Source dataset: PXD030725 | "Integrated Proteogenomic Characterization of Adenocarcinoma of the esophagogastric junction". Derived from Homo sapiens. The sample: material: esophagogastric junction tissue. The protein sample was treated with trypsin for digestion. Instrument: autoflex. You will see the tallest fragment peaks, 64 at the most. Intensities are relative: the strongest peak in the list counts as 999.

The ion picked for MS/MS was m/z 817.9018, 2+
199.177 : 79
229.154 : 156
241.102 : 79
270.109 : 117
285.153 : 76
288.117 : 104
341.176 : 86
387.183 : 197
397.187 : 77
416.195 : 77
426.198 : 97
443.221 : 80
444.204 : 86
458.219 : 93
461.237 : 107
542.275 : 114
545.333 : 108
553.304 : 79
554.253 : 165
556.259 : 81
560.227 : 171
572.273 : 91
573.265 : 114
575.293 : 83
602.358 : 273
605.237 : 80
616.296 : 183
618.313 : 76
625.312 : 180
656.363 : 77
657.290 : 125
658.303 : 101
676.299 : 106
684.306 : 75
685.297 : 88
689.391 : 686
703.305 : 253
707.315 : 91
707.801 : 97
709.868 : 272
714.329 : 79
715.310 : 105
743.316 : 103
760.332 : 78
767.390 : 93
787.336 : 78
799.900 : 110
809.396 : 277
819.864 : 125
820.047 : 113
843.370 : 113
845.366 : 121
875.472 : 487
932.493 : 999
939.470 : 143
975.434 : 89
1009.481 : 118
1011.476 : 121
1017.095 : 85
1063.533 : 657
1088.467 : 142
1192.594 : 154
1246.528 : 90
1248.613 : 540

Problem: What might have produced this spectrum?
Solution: ESAVGQMGWSGGLSLR
Confidence in the match: 99%

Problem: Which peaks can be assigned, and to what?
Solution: 545.33 is y(5), 602.36 is y(6), 689.39 is y(7), 875.47 is y(8), 932.49 is y(9), 1063.53 is y(10), 1248.61 is y(12), 709.87 is y(14)^2+, 288.12 is b(3), 387.18 is b(4), 444.20 is b(5), 572.27 is b(6), 703.31 is b(7), 760.33 is b(8), 616.30 is y(12)-NH3^2+, 270.11 is b(3)-H2O, 426.20 is b(5)-H2O, 554.25 is b(6)-H2O, 685.30 is b(7)-H2O, 809.40 is p-NH3^2+, 285.15 is VGQ internal, 416.20 is VGQM internal